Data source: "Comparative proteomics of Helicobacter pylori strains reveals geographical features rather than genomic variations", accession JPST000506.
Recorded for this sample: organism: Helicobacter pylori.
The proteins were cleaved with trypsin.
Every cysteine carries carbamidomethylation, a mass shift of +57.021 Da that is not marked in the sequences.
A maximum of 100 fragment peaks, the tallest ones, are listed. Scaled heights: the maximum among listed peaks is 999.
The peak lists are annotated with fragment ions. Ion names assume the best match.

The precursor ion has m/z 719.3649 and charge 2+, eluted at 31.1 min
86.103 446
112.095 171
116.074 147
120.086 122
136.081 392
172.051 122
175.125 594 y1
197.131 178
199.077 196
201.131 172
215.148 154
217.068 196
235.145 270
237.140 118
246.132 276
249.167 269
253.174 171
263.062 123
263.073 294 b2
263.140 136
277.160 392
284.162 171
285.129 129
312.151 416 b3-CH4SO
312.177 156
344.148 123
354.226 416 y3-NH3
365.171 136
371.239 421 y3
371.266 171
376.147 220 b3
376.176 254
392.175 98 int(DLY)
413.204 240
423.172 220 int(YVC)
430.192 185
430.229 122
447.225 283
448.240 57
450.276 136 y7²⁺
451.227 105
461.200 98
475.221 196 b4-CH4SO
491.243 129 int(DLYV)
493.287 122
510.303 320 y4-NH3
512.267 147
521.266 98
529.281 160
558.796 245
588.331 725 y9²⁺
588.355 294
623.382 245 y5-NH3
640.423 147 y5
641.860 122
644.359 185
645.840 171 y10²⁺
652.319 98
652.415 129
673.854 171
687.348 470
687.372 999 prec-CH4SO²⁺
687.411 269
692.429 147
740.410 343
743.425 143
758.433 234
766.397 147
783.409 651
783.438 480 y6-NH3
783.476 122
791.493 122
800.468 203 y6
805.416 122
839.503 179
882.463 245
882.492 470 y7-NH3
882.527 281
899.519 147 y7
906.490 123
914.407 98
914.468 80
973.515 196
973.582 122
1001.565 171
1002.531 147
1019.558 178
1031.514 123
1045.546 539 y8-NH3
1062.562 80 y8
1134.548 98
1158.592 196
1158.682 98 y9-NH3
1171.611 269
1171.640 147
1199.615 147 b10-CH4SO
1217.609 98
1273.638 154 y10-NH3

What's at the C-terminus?
Arginine (R).

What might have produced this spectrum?
M[+15.9949]DLYVCLRPVR
Confidence: 0.99

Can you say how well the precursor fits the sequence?
Theoretical m/z 719.3707; mass error -8.0 ppm.

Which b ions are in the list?
b2 and b3.

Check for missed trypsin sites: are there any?
Zero missed sites.

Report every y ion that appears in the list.
y1, y3, y5, y6, y7, y8, y9 and y10.